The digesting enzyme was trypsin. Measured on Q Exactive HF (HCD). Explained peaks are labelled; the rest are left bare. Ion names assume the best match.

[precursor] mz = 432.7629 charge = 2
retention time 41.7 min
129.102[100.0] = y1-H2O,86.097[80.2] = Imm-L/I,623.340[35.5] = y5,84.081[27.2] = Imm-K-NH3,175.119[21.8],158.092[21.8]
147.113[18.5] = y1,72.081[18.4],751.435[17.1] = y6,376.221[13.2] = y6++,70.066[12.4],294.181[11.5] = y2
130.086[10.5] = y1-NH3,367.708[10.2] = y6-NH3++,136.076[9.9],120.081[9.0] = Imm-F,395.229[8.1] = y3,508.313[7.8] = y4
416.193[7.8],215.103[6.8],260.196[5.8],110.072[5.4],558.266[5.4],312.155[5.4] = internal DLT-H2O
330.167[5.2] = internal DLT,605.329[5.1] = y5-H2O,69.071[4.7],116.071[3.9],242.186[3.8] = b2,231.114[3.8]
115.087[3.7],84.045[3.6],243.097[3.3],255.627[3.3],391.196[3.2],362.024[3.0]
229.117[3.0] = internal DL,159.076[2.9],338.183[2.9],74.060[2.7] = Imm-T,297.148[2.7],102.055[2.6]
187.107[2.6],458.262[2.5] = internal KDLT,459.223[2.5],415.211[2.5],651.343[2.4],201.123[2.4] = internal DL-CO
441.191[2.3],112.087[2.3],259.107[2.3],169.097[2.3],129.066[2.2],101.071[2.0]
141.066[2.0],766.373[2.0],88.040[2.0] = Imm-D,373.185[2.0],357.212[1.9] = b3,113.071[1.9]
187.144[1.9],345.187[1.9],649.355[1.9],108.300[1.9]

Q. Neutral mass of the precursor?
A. Neutral mass = 2 × (m/z − 1.00728) = 863.511 Da.

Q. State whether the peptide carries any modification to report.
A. Negative.

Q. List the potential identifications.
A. IKDLTFK (99%)

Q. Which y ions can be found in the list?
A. y1, y2, y3, y4, y5 and y6.